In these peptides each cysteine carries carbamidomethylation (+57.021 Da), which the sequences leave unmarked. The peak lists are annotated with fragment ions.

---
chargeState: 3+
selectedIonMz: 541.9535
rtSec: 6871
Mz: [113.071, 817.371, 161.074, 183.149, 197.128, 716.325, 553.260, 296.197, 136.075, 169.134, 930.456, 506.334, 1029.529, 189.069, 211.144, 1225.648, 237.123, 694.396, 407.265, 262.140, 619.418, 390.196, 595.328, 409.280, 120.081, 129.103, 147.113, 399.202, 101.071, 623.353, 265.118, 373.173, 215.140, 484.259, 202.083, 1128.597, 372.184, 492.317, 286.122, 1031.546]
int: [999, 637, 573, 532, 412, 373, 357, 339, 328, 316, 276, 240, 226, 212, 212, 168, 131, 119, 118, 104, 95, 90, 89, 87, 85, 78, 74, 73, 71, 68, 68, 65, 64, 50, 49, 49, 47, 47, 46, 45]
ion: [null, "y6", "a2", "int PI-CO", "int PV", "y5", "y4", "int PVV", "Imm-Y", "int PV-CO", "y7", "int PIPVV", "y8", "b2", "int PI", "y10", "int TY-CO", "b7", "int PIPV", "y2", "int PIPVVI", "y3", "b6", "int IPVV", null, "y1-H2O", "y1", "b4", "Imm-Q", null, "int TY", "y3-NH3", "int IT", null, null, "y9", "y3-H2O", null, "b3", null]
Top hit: GMPIPVVITYYQDK (near certain)
PTMs: none
Chemical formula: C76H118N16O21S
Backbone bonds with an ion: 12 of 13
Residues the ladder does not order: G1-M2

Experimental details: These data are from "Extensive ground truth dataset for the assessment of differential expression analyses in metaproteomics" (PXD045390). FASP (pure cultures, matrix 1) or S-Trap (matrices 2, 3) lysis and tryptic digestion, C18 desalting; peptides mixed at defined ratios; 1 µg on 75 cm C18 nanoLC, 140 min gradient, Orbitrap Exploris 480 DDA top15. Protein digestion was performed with trypsin. Spectra from Orbitrap Exploris 480, fragmentation method HCD.